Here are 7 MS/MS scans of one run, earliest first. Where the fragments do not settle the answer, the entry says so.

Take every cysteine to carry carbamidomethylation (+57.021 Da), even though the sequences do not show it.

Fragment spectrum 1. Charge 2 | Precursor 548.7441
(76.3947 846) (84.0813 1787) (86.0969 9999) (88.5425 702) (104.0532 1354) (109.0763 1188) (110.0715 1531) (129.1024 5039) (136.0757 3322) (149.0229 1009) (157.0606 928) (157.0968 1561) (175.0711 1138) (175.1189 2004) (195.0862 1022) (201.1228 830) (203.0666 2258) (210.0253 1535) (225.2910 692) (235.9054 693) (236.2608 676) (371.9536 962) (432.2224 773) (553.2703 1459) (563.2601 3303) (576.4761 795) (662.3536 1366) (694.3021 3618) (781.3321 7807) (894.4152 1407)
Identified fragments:
175.1189,y1
432.2224,y3
563.2601,y4
694.3021,y5
781.3321,y6
894.4152,y7
203.0666,b2
175.0711,a2
201.1228,internal LS
86.0969,immonium L/I
104.0532,immonium M
Match: SDLSMMQER [65%]; or SDISMMQER [30%]
The I/L forms fit the peaks equally well.

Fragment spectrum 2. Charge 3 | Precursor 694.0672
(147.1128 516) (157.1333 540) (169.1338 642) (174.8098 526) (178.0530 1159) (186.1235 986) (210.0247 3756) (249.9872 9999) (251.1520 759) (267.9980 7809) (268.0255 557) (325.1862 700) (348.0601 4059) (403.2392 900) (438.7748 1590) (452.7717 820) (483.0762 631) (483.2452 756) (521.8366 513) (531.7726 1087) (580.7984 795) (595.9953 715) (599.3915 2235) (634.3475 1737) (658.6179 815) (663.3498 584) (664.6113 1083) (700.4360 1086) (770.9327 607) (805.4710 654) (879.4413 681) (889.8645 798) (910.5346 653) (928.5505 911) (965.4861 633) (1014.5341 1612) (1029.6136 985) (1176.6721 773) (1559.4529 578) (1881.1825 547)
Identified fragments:
147.1128,y1
599.3915,y5
700.4360,y6
928.5505,y8
1176.6721,y10
770.9327,y14(2+)
805.4710,b8
403.2392,b8(2+)
452.7717,b9(2+)
634.3475,b12(2+)
910.5346,y8-18
157.1333,a2
325.1862,internal PVQ
Match: ALKNLHGAVFTDLTPVQKK [99%]
Theoretical neutral mass: 2079.1841 Da
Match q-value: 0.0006

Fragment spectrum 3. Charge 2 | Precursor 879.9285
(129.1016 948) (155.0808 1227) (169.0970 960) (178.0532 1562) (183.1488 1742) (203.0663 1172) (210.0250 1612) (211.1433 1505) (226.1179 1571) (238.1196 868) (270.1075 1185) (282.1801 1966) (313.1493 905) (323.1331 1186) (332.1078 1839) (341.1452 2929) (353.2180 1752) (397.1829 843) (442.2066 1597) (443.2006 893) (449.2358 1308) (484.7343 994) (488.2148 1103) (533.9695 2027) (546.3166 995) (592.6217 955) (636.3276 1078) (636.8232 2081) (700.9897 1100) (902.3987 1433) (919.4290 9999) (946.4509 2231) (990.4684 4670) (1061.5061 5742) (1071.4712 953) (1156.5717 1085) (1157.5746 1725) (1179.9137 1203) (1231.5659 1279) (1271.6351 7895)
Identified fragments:
449.2358,y4
919.4290,y8
990.4684,y9
1061.5061,y10
1271.6351,y12
636.3276,y12(2+)
488.2148,b5
129.1016,y1-18
902.3987,y8-17
1156.5717,y11-18
155.0808,internal GP
169.0970,internal PA
183.1488,internal PI-28
211.1433,internal PI
226.1179,internal PQ
270.1075,internal DGP
282.1801,internal API
341.1452,internal DGPA
353.2180,internal APIA
Match: FDGPAPIAAPQNMNSTK [90%]
Theoretical neutral mass: 1757.8407 Da
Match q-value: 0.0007

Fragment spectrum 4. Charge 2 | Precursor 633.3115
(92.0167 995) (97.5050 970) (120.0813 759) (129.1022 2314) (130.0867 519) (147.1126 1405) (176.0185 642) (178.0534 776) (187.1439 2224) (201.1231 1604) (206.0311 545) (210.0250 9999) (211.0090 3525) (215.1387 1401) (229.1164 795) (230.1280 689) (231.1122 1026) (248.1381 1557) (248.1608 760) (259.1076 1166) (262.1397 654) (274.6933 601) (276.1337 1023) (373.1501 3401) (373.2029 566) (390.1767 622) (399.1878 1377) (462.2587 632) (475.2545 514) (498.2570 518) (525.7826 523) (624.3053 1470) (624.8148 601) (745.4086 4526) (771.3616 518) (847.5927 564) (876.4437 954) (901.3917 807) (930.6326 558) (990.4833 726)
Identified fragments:
147.1126,y1
248.1608,y2
462.2587,y4
745.4086,y7
373.2029,y7(2+)
876.4437,y8
990.4833,y9
276.1337,b2
390.1767,b3
129.1022,y1-18
130.0867,y1-17
259.1076,b2-17
373.1501,b3-17
901.3917,b8-18
248.1381,a2
624.3053,parent-18(2+)
399.1878,internal PSVD
498.2570,internal PSVDV
120.0813,immonium F
Match: QFNMPSVDVTK [99%]
Theoretical neutral mass: 1264.6122 Da
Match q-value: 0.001

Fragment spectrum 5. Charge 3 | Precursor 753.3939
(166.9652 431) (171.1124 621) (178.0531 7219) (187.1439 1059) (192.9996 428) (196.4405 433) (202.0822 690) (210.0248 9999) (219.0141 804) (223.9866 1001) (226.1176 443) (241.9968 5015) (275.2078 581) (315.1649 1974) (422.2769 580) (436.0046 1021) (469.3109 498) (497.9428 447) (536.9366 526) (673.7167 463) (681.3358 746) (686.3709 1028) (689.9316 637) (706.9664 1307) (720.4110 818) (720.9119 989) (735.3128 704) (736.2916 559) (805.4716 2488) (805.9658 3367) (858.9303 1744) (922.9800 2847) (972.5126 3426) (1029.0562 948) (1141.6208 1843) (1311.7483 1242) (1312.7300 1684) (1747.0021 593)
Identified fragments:
686.3709,y12(2+)
858.9303,y15(2+)
922.9800,y16(2+)
972.5126,y17(2+)
1029.0562,y18(2+)
202.0822,b2
315.1649,b3
Match: NSLVKSEEERAAERPVAPYL [90%]
Theoretical neutral mass: 2257.1703 Da
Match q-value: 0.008

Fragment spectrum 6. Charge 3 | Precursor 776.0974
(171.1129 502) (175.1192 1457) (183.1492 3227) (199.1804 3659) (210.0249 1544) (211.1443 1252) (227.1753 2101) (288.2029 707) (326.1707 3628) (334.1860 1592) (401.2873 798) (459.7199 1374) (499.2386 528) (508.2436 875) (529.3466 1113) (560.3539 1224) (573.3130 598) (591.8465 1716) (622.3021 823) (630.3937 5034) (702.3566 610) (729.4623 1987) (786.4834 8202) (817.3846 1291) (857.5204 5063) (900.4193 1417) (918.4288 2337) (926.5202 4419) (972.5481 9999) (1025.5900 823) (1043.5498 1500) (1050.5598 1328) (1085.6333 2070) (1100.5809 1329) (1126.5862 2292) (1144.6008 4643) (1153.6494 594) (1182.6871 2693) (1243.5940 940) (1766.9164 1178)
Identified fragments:
175.1192,y1
288.2029,y2
401.2873,y3
529.3466,y4
630.3937,y5
729.4623,y6
786.4834,y7
857.5204,y8
972.5481,y9
1085.6333,y10
1182.6871,y11
591.8465,y11(2+)
1766.9164,y17
1050.5598,y20(2+)
227.1753,b2
560.3539,b5
1043.5498,b10
1144.6008,b11
1126.5862,b11-18
199.1804,a2
183.1492,internal LP-28
211.1443,internal LP
326.1707,internal PID
334.1860,internal PVH
573.3130,internal PVHPAA
Match: ILPVHPAAEDTPIDAGVTQLLR [99%]
Theoretical neutral mass: 2325.2692 Da
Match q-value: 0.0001

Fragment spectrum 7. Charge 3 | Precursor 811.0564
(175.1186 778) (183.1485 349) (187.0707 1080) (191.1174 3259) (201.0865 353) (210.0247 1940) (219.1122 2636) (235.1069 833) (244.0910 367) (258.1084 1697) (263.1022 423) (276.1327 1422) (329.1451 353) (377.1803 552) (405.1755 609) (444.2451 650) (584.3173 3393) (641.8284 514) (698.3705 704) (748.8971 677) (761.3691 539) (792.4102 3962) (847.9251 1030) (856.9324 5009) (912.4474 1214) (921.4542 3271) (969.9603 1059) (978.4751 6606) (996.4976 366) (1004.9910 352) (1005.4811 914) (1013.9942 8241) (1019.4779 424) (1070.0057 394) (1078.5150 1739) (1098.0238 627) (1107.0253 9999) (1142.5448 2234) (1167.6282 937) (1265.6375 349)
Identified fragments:
175.1186,y1
1167.6282,y9
584.3173,y9(2+)
641.8284,y10(2+)
698.3705,y11(2+)
748.8971,y12(2+)
792.4102,y13(2+)
856.9324,y14(2+)
921.4542,y15(2+)
978.4751,y16(2+)
1013.9942,y17(2+)
1078.5150,y18(2+)
1107.0253,y19(2+)
1142.5448,y20(2+)
219.1122,b2
276.1327,b3
405.1755,b4
761.3691,y6-17
847.9251,y14-18(2+)
912.4474,y15-18(2+)
969.9603,y16-17(2+)
1004.9910,y17-18(2+)
1005.4811,y17-17(2+)
1070.0057,y18-17(2+)
1098.0238,y19-18(2+)
191.1174,a2
377.1803,a4
187.0707,internal GE
201.0865,internal EA
244.0910,internal NE
258.1084,internal AGE
329.1451,internal AGEA
Match: FAGEANEESTLDYLLENFGRR [99%]
Theoretical neutral mass: 2430.1452 Da
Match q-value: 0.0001

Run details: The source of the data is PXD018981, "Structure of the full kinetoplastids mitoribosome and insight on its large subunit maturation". The study's record names Leishmania tarentolae and Trypanosoma cruzi cruzi. The protein sample was treated with trypsin for digestion. Spectra were acquired on Q Exactive.